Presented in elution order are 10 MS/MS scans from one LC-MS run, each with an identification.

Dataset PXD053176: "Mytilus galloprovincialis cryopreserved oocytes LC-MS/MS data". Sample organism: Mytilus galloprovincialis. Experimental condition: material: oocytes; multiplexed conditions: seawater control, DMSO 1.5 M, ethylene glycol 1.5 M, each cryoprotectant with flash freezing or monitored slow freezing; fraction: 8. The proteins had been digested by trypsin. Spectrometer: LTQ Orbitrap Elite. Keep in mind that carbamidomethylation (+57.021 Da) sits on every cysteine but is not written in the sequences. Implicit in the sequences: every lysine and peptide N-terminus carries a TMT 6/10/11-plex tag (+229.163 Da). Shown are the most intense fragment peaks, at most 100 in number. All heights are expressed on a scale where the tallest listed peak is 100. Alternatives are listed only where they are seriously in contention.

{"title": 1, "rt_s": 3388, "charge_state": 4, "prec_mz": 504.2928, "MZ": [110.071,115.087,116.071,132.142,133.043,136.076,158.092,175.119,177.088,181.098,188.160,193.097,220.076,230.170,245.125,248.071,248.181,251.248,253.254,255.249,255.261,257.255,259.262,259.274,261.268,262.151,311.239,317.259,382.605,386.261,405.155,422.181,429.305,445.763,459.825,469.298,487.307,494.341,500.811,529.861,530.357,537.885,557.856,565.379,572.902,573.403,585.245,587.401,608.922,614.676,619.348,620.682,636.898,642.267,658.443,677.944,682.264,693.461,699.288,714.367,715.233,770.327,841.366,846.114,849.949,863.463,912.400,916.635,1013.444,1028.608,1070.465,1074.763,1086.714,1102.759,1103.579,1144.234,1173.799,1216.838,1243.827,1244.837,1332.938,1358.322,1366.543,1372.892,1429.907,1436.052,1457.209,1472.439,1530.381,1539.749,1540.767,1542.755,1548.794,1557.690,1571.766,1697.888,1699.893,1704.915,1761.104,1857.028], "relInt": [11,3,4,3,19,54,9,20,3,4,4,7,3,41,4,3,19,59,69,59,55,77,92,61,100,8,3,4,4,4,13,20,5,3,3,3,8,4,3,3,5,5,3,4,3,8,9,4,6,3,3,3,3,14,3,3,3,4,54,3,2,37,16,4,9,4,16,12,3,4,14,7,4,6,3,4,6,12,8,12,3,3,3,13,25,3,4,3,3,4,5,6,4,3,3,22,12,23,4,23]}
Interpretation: KKGTAAAGGYCSR
Certainty: fairly confident, 90%
Also possible: nothing close
Fragment matches: 133.043 (immonium C(cam)), 136.076 (immonium Y), 158.092 (y1-NH3), 175.119 (y1), 230.170 (intact tag), 245.125 (y2-NH3), 262.151 (y2), 405.155 (y3-NH3), 422.181 (y3), 585.245 (y4), 587.401 (b5 2+), 642.267 (y5), 658.443 (b7 2+), 677.944 (b8-H2O 2+), 682.264 (y6-NH3), 699.288 (y6), 714.367 (y12 2+), 770.327 (y7), 841.366 (y8), 912.400 (y9), 1013.444 (y10), 1070.465 (y11), 1074.763 (a4), 1102.759 (b4), 1173.799 (b5), 1216.838 (a6), 1244.837 (b6), 1372.892 (b8), 1429.907 (b9)

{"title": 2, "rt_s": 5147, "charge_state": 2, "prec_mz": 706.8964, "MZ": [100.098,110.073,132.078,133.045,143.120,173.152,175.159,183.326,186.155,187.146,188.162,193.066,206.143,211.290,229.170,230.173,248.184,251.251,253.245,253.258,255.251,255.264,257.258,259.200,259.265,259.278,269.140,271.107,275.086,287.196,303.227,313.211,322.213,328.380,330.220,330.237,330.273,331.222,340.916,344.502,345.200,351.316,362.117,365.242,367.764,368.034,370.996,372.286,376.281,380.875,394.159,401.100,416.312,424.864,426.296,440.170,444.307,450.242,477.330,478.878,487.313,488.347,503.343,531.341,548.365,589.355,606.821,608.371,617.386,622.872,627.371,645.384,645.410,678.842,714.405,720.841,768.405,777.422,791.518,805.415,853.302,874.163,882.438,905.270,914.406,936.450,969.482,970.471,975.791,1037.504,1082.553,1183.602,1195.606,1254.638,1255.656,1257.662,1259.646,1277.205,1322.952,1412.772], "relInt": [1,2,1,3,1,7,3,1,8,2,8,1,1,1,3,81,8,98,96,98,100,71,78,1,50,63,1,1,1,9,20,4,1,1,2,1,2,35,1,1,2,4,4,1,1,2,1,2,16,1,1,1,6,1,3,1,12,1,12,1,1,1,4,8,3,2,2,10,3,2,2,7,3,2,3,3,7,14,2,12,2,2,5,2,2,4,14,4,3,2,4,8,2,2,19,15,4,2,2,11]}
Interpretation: TISNCMTK
Certainty: fairly confident, 90%
Also possible: nothing close
Fragment matches: 133.045 (immonium C(cam)), 230.173 (intact tag), 303.227 (a1), 331.222 (b1), 376.281 (y1), 416.312 (a2), 426.296 (b2-H2O), 444.307 (b2), 477.330 (y2), 503.343 (a3), 531.341 (b3), 608.371 (y3), 617.386 (a4), 627.371 (b4-H2O), 645.384 (b4), 768.405 (y4), 777.422 (a5), 805.415 (b5), 936.450 (b6), 969.482 (y6), 1037.504 (b7), 1412.772 (precursor)

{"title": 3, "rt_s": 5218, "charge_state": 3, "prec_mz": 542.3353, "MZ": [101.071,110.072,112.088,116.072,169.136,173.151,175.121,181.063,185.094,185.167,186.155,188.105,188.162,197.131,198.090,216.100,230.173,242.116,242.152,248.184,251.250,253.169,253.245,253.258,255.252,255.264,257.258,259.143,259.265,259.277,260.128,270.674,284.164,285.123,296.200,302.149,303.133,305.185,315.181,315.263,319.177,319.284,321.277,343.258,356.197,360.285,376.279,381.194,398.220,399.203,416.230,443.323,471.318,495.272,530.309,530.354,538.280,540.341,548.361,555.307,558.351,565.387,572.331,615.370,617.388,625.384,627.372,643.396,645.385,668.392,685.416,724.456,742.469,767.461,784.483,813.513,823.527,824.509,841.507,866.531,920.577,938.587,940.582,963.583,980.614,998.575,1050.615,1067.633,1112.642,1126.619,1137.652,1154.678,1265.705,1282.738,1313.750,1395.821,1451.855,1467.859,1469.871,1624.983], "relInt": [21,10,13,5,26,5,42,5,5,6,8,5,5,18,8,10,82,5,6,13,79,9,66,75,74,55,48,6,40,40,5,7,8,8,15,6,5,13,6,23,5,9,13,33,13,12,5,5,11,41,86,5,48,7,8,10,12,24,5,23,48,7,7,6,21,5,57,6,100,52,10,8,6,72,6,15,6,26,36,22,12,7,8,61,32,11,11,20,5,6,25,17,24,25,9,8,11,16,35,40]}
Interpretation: LQSSPVVIRPGSR
Certainty: fairly confident, 90%
Also possible: nothing close
Fragment matches: 101.071 (immonium Q), 112.088 (immonium R-NH3), 169.136 (internal-PV-CO), 175.121 (y1), 185.094 (internal-SP), 188.105 (internal-QS-CO), 197.131 (internal-PV), 198.090 (internal-QS-H2O), 216.100 (internal-QS), 230.173 (intact tag), 242.116 (internal-PGS), 284.164 (internal-SPV), 285.123 (internal-QSS-H2O), 296.200 (internal-PVV), 302.149 (y3-NH3), 303.133 (internal-QSS), 315.263 (a1), 319.177 (y3), 343.258 (b1), 398.220 (y4-H2O), 399.203 (y4-NH3), 416.230 (y4), 443.323 (a2), 471.318 (b2), 530.354 (a3), 540.341 (b3-H2O), 555.307 (y5-NH3), 558.351 (b3), 565.387 (internal-PVVIR), 572.331 (y5), 617.388 (a4), 627.372 (b4-H2O), 645.385 (b4), 668.392 (y6-NH3), 685.416 (y6), 767.461 (y7-NH3), 784.483 (y7), 813.513 (a6), 841.507 (b6), 866.531 (y8-NH3), 940.582 (b7), 963.583 (y9-NH3), 980.614 (y9), 1050.615 (y10-NH3), 1137.652 (y11-NH3), 1154.678 (y11), 1265.705 (y12-NH3), 1282.738 (y12), 1624.983 (precursor)

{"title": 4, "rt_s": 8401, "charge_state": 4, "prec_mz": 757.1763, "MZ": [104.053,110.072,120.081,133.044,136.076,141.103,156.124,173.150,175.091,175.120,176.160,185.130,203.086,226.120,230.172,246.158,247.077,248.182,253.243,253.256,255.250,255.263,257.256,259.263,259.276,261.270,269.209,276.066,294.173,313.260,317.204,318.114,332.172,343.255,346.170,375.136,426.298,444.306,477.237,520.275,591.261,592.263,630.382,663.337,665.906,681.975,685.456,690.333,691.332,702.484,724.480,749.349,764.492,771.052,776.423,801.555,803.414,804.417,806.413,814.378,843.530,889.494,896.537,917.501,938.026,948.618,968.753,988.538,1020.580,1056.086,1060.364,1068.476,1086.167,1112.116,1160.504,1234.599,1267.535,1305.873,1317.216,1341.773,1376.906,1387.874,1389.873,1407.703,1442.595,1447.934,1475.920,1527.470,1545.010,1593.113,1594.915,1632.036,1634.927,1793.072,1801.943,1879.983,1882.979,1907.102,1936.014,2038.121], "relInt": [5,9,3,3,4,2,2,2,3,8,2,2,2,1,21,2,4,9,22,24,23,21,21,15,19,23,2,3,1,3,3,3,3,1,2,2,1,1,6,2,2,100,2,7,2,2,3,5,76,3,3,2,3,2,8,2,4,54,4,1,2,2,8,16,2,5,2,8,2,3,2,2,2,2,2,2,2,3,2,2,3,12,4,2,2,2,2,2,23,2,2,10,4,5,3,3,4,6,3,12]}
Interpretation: SCDVILAMDCSPAAKFVVKAR
Certainty: confident, 99%
Also possible: nothing close
Fragment matches: 104.053 (immonium M), 120.081 (immonium F), 133.044 (immonium C(cam)), 175.091 (internal-AM-CO), 175.120 (y1), 185.130 (internal-LA), 203.086 (internal-AM), 230.172 (intact tag), 246.158 (y2), 247.077 (internal-MD), 276.066 (internal-CD), 317.204 (b1), 318.114 (internal-AMD), 375.136 (internal-CDV), 477.237 (b2), 592.263 (b3), 663.337 (a4), 685.456 (y4-NH3), 691.332 (b4), 702.484 (y4), 724.480 (y9 2+), 764.492 (y10-NH3 2+), 776.423 (a5), 801.555 (y5), 804.417 (b5), 843.530 (internal-PAAKFV), 896.537 (y12 2+), 917.501 (b6), 948.618 (y6), 988.538 (b7), 1234.599 (b9), 1305.873 (y7), 1376.906 (y8), 1545.010 (y10), 1632.036 (y11), 1907.102 (y13), 2038.121 (y14)

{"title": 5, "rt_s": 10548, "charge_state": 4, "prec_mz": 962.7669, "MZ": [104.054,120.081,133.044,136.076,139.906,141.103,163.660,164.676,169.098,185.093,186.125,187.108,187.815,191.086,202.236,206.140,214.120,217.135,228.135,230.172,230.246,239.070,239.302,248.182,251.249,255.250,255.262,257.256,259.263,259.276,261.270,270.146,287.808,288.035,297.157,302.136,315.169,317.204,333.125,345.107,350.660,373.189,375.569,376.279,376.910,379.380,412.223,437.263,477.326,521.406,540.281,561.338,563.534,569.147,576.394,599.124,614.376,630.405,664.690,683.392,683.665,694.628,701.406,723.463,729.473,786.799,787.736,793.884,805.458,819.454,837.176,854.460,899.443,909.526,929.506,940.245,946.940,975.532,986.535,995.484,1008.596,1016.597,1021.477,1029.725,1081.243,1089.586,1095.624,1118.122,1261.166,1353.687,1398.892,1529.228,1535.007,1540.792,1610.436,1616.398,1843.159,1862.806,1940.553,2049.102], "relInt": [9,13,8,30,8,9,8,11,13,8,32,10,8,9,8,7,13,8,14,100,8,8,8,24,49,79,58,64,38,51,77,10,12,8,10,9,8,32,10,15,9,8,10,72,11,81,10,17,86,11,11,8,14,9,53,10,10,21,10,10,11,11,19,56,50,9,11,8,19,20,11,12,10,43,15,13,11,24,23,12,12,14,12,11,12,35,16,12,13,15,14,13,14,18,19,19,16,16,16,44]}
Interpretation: SPSLSLDGYMKPSGAVQINSMMSVDAFVTK
Certainty: confident, 99%
Also possible: nothing close
Fragment matches: 104.054 (immonium M), 120.081 (immonium F), 136.076 (immonium Y), 228.135 (internal-GAV), 230.172 (intact tag), 297.157 (internal-INS-H2O), 302.136 (internal-SVD), 315.169 (internal-INS), 317.204 (b1), 333.125 (internal-NSM), 376.279 (y1), 412.223 (internal-PSGAV), 477.326 (y2), 540.281 (internal-PSGAVQ), 576.394 (y3), 614.376 (b4), 683.392 (b5-H2O), 701.406 (b5), 723.463 (y4), 819.454 (b11 2+), 909.526 (y6), 929.506 (b7), 975.532 (b15 2+), 986.535 (b8), 1008.596 (y7), 1095.624 (y8), 1540.792 (y12-H2O), 2049.102 (b16)

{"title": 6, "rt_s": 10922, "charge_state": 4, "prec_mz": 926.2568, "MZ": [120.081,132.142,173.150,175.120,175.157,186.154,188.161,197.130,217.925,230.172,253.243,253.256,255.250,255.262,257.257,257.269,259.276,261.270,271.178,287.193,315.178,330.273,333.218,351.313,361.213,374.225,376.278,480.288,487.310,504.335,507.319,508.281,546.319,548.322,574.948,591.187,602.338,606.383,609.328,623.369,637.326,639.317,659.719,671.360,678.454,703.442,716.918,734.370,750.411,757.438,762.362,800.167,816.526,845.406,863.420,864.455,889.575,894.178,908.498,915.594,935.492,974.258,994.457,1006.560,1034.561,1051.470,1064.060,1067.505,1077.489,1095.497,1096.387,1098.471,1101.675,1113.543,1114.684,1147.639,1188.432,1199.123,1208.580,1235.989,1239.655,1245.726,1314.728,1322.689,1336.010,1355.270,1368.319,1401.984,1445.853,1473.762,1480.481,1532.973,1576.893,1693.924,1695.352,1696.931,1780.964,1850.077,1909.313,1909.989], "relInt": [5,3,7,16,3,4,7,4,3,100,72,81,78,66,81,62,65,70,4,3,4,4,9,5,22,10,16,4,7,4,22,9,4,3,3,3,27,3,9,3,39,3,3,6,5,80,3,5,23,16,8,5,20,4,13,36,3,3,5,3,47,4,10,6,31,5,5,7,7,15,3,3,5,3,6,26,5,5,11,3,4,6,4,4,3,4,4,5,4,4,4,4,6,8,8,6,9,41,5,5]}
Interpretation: GSIDCTMTIIKNEGFMSLMKGAGANVLR
Certainty: fairly confident, 90%
Also possible: nothing close
Fragment matches: 120.081 (immonium F), 175.120 (y1), 230.172 (intact tag), 271.178 (y2-NH3), 287.193 (b1), 374.225 (b2), 487.310 (b3), 602.338 (b4), 623.369 (y10 2+), 734.370 (a5), 757.438 (y8), 762.362 (b5), 845.406 (b6-H2O), 863.420 (b6), 994.457 (b7), 1067.505 (a8), 1077.489 (b8-H2O), 1095.497 (b8), 1114.684 (y9), 1208.580 (b9), 1245.726 (y10), 1445.853 (y12), 1576.893 (y13), 1780.964 (y15), 1909.989 (y16)
Looks chimeric with: MFELNAVLPVMK, charge 2, m/z 925.54; its peaks: 376.278 (y1), 507.319 (y2), 508.281 (b2), 606.383 (y3), 637.326 (b3), 703.442 (y4), 750.411 (b4), 816.526 (y5), 864.455 (b5), 915.594 (y6), 935.492 (b6), 1034.561 (b7), 1147.639 (b8)

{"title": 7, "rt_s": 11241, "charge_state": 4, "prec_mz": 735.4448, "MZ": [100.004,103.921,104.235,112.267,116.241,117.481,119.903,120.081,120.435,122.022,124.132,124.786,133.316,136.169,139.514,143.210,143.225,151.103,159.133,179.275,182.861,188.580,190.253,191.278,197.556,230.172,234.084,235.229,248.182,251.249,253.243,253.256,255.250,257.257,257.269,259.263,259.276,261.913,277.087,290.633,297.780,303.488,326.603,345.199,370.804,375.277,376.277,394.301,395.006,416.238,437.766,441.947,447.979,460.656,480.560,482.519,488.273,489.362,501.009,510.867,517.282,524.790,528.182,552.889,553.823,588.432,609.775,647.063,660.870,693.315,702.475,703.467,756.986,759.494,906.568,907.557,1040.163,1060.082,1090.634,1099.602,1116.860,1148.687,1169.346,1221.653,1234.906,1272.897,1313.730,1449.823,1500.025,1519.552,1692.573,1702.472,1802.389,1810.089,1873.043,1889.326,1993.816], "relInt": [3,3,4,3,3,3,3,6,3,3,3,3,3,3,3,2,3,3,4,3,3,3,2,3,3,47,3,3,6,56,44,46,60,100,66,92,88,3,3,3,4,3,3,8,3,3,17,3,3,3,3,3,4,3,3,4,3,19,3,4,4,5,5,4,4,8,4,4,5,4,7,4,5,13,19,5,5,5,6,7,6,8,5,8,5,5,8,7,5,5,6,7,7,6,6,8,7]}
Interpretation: DATKEMSVLKEIFGNVLK
Certainty: fairly confident, 90%
Also possible: nothing close
Fragment matches: 120.081 (immonium F), 230.172 (intact tag), 345.199 (b1), 376.277 (y1), 416.238 (b2), 437.766 (b4 2+), 489.362 (y2), 517.282 (b3), 588.432 (y3), 660.870 (b8 2+), 702.475 (y4), 759.494 (y5), 906.568 (y6), 1090.634 (b13 2+), 1148.687 (y8), 1221.653 (b7)

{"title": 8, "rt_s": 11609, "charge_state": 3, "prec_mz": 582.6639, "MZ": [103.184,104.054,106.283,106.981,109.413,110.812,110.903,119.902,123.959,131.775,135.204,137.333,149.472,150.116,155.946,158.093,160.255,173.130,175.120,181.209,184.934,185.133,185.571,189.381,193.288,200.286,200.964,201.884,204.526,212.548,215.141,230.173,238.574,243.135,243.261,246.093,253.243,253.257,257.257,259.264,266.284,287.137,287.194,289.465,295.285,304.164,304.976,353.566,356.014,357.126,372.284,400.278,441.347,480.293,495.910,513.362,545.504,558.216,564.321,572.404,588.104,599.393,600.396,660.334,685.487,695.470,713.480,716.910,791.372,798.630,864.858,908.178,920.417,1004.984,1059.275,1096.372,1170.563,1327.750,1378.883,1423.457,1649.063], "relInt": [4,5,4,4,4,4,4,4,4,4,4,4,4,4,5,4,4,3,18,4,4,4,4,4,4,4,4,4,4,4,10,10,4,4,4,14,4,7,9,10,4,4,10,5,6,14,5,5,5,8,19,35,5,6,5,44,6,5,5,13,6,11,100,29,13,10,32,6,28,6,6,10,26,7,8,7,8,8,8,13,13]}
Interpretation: GILSLLEMNLEER
Certainty: confident, 99%
Also possible: nothing close
Fragment matches: 104.054 (immonium M), 158.093 (y1-NH3), 175.120 (y1), 215.141 (internal-LE-CO), 230.173 (intact tag), 243.135 (internal-LE), 246.093 (internal-MN), 287.137 (y2-NH3), 287.194 (b1), 304.164 (y2), 372.284 (a2), 400.278 (b2), 513.362 (b3), 572.404 (a4), 600.396 (b4), 660.334 (y5), 685.487 (a5), 695.470 (b5-H2O), 713.480 (b5), 791.372 (y6), 920.417 (y7)

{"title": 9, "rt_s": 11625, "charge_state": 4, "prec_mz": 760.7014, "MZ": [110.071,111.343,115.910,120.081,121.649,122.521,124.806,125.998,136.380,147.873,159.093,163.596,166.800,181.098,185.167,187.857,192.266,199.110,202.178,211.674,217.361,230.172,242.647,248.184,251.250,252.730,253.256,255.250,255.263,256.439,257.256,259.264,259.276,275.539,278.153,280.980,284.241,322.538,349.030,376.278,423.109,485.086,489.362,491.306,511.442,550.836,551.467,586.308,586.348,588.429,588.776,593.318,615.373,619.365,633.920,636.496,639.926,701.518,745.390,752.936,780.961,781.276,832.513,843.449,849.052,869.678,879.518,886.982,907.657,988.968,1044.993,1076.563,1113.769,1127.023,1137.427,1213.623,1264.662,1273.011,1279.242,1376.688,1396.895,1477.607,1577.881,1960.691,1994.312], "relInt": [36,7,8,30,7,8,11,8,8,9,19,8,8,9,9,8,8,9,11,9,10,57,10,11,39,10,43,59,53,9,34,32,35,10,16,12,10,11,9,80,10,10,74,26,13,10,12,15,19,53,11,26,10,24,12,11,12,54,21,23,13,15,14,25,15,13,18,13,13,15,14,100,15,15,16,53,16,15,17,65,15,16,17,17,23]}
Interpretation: AIGDQNTFHYILTAIGPPTVLVIK
Certainty: fairly confident, 90%
Also possible: nothing close
Fragment matches: 110.071 (immonium H), 120.081 (immonium F), 230.172 (intact tag), 376.278 (y1), 489.362 (y2), 586.348 (b4), 588.429 (y3), 701.518 (y4), 745.390 (b11 2+), 843.449 (b13-H2O 2+), 1076.563 (b8), 1213.623 (b9), 1376.688 (b10)

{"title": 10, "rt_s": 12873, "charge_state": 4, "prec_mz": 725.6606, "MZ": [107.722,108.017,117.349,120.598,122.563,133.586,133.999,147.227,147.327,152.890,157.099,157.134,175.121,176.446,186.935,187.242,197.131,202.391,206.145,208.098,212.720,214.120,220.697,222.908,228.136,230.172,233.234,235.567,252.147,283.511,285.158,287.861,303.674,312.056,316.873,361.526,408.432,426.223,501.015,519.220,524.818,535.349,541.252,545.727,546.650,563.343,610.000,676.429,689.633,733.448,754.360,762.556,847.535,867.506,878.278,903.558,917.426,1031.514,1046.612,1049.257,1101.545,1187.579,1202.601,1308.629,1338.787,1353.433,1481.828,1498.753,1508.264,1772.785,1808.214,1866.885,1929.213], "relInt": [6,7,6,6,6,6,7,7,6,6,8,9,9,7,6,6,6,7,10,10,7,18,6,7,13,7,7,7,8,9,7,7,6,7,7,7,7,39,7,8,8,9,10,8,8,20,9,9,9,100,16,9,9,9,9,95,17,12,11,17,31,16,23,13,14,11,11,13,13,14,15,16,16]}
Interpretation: IGYLGLGVALVGGVAQTALYNVDGGHR
Certainty: fairly confident, 90%
Also possible: nothing close
Fragment matches: 157.099 (internal-GV), 175.121 (y1), 214.120 (internal-NV), 228.136 (internal-GLG), 230.172 (intact tag), 285.158 (internal-GGVA), 426.223 (y4), 535.349 (a3), 541.252 (y5), 563.343 (b3), 676.429 (b4), 733.448 (b5), 754.360 (y7), 903.558 (b7), 917.426 (y8), 1101.545 (y10), 1202.601 (y11)